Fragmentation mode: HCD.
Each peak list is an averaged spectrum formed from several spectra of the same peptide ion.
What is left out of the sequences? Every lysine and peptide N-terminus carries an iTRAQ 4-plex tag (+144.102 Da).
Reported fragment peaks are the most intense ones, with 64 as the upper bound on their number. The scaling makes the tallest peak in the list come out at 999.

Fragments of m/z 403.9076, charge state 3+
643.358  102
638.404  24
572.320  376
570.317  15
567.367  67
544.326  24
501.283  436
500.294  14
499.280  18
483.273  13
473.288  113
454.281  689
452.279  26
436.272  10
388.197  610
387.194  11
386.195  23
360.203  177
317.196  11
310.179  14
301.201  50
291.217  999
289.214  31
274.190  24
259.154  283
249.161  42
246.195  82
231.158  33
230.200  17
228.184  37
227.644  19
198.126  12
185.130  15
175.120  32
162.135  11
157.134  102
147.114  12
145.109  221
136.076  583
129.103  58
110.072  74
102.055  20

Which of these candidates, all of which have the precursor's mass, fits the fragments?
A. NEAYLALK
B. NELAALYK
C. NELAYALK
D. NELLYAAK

B
Number of matched b and y ions: 3 for A, 10 for B, 6 for C and 4 for D.

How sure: 0.99
Identified fragments: 102.06 is immonium E, 136.08 is immonium Y, 145.11 is tag ion, 157.13 is int LA-28, 185.13 is int LA, 227.64 is y(2)^2, 231.16 is a(1), 259.15 is b(1), 274.19 is y(1)-17, 291.22 is y(1), 360.20 is a(2), 388.20 is b(2), 436.27 is y(2)-18, 454.28 is y(2), 473.29 is a(3), 483.27 is b(3)-18, 501.28 is b(3), 544.33 is a(4), 567.37 is y(3), 572.32 is b(4), 638.40 is y(4), 643.36 is b(5)